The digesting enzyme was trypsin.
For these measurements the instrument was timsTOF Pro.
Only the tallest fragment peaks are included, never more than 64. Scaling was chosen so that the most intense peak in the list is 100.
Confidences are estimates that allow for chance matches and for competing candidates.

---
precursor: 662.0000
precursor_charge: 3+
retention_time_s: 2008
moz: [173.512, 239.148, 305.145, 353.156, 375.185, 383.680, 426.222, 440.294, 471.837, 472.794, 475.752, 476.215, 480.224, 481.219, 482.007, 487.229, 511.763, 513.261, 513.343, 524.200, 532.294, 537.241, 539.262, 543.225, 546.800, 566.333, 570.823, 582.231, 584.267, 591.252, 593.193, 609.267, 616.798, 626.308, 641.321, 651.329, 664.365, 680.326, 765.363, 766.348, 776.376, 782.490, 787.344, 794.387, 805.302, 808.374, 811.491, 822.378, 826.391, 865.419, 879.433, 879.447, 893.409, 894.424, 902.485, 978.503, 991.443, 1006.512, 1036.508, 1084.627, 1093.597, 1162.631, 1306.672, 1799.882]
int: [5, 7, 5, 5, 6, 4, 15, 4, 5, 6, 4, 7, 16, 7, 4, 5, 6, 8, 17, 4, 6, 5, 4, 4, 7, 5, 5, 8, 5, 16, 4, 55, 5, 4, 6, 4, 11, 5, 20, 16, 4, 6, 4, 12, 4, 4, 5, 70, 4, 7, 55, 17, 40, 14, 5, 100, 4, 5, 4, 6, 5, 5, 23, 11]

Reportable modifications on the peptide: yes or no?
The answer is no.

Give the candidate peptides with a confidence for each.
AIASGHNDLVIAGGVESMSR [0.99]

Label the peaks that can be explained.
| m/z | ion |
|---|---|
| 353.156 | ASGH internal |
| 375.185 | y3-18 |
| 383.680 | b8(2+) |
| 480.224 | y4 |
| 591.252 | y5-18 |
| 609.267 | y5 |
| 651.329 | b7 |
| 765.363 | y7 |
| 766.348 | b8 |
| 822.378 | y8 |
| 879.433 | b9 |
| 893.409 | y9 |
| 978.503 | b10 |
| 1006.512 | y10 |
| 1162.631 | b12 |
| 1799.882 | y18 |

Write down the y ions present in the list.
y4, y5, y7, y8, y9, y10 and y18.

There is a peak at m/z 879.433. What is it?
m/z 879.433: b9, the first 9 residues (AIASGHNDL), charge 1+.

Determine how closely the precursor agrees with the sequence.
The m/z should be 662.0021 in theory, so the error is -3.1 ppm.